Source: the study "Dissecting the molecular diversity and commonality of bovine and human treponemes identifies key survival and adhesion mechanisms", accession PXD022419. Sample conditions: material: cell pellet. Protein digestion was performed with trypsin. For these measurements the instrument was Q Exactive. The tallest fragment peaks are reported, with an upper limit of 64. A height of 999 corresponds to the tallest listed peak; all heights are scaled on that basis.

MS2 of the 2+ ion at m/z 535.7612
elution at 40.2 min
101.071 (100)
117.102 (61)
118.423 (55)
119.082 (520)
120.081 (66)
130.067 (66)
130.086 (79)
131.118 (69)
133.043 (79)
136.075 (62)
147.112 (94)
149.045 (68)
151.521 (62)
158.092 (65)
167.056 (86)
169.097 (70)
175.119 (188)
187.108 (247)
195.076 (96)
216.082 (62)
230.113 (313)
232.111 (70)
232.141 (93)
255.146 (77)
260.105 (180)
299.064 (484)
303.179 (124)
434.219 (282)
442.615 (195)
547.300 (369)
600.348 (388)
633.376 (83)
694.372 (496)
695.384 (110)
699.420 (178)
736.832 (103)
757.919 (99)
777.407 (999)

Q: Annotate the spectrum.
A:
ion	m/z
imm. Q	101.071
imm. F	120.081
y1-NH3	158.092
y1	175.119
b2	230.113
y2	232.141
MAG internal	260.105
y3	303.179
y4	434.219
y5	547.300
y6	694.372
y7-CH4SO	777.407

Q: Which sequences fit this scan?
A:
* TQM[+15.9949]FLMAGR (very high, 99%)